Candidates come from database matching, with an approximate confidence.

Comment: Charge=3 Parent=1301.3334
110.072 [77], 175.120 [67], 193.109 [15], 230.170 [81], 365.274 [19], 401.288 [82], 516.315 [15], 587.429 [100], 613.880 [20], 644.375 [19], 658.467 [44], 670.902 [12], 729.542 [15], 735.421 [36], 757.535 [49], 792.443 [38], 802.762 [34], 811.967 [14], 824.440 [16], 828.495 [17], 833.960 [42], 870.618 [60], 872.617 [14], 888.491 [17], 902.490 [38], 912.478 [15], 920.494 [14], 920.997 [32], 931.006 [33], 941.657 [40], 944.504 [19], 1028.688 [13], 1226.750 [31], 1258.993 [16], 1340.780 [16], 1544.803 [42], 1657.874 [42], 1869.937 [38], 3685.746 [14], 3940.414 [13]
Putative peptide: (+229.16)-K(+229.16)AVLASM(+15.99)DNENM(+15.99)HTPDIGGQGTTSQAIQDIIR
Match probability: 0.90
Theoretical neutral mass: 3900.9715 Da; Mass error: +1.7 ppm; Matched intensity: 61%; Bonds covered: 14 of 31; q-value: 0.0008; Taxon: Mus musculus; Neutral mass: 3900.978 Da; Order not shown by the fragments: M7-N11, M12-D16, G18-Q25, A26-I27
Labelled peaks: 110.072 -> imm(H), 175.120 -> y(1), 230.170 -> cleaved tag, 401.288 -> y(3), 516.315 -> y(4), 587.429 -> b(1), 644.375 -> y(5), 658.467 -> b(2), 729.542 -> a(3), 757.535 -> b(3), 824.440 -> b(11)++, 828.495 -> y(7), 870.618 -> b(4), 941.657 -> b(5), 1028.688 -> b(6), 1226.750 -> b(8)-CH4SO, 1544.803 -> y(15), 1657.874 -> y(16)

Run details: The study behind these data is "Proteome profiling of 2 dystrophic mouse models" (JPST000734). The analysed material came from Mus musculus. The sample: strain: C57BL/6 background; material: tibialis anterior muscle; health: mixed: healthy and Duchenne muscular dystrophy models; time: 80 weeks of age; multiplexed genotypes: wild type, mdx, mdx52 (3 mice each); fraction: IEF fraction 61. Proteolysis: trypsin. The instrument was Q Exactive, and the fragmentation method was HCD.